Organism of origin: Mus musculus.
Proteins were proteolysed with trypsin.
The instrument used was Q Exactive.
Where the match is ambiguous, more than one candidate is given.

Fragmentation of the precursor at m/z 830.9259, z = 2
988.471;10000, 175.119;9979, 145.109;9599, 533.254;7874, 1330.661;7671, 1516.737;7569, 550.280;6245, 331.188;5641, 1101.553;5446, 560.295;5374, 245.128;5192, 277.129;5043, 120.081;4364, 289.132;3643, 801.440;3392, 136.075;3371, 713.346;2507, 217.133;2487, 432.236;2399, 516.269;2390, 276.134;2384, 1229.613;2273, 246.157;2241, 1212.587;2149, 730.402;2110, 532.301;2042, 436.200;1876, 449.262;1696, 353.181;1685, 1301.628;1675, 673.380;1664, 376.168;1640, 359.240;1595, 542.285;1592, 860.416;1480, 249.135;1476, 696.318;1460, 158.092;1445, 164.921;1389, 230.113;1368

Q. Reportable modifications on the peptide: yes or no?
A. Yes. The peptide carries the following: an iTRAQ 4-plex tag on the N-terminus.

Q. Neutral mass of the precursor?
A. 1659.837 Da = 2 × (m/z − 1.00728).

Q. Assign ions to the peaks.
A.
175.119,y1 +R
550.280,y4 +PFM
713.346,y5 +Y
860.416,y6 +F
988.471,y8 +GA
1101.553,y9 +L
1229.613,y10 +Q
1330.661,y11 +T
331.188,b1 +(+144.10)-W
432.236,b2 +T
560.295,b3 +Q
673.380,b4 +L
730.402,b5 +G
801.440,b6 +A
158.092,y1-NH3
289.132,y2-NH3
436.200,y3-NH3
533.254,y4-NH3
696.318,y5-NH3
1212.587,y10-NH3
542.285,b3-H2O
532.301,a3
217.133,PF-CO internal
230.113,TQ internal
245.128,PF internal
276.134,GAF internal
376.168,PFM internal
120.081,imm(F)
136.075,imm(Y)
145.109,cleaved tag

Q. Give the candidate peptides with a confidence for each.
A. (+144.10)-WTQLGAFYPFMR (99%)

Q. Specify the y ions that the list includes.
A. y1, y4, y5, y6, y8, y9, y10 and y11.

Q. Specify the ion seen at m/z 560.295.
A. At m/z 560.295: b3, corresponding to the first 3 residues (WTQ), charge 1+.